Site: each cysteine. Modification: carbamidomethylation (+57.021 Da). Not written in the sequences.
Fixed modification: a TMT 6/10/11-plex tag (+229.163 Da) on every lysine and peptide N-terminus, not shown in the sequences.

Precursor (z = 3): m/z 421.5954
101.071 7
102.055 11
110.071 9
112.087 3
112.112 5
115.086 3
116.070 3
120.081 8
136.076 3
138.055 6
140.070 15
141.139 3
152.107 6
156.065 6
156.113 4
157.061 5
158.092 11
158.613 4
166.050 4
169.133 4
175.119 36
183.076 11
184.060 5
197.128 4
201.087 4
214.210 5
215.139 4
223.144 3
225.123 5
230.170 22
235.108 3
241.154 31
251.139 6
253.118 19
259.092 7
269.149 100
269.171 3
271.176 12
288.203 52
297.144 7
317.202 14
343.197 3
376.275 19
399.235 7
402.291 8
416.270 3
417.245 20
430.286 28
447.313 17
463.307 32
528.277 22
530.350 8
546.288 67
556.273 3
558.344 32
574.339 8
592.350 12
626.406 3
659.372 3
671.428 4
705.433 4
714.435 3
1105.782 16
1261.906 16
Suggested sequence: SLQLESK, 0.85; or SIQLESK, 0.15
Leucine and isoleucine cannot be told apart here.
PTMs: only the fixed ones
Formula: C50[13C]8H101N11[15N]2O17
Calculated monoisotopic mass: 1261.7647 Da
Precursor error: -0.3 ppm
Share of listed intensity explained: 28%
Bond coverage: 6 of 6
Residues whose order the peaks leave open: none
Interpreted peaks for the first candidate: 101.071 = imm. Q, 102.055 = imm. E, 230.170 = whole tag, 317.202 = b1, 376.275 = y1, 402.291 = a2, 417.245 = y5(2+), 430.286 = b2, 463.307 = y2, 530.350 = a3, 558.344 = b3, 574.339 = y3-H2O, 592.350 = y3, 671.428 = b4, 705.433 = y4

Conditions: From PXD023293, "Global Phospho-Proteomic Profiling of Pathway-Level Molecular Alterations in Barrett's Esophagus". Origin (species): Homo sapiens. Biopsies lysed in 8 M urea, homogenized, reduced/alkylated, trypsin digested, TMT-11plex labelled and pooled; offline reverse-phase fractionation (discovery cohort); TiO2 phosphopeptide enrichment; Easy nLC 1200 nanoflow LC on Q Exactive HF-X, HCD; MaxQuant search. Experimental condition: material: esophageal biopsy; multiplexed: Barrett's esophagus, paired adjacent normal and non-Barrett's control biopsies. Digestion was done with trypsin. MS used: Q Exactive HF-X. Fragment m/z values are singly charged equivalents where a charge could be assigned, and as recorded otherwise.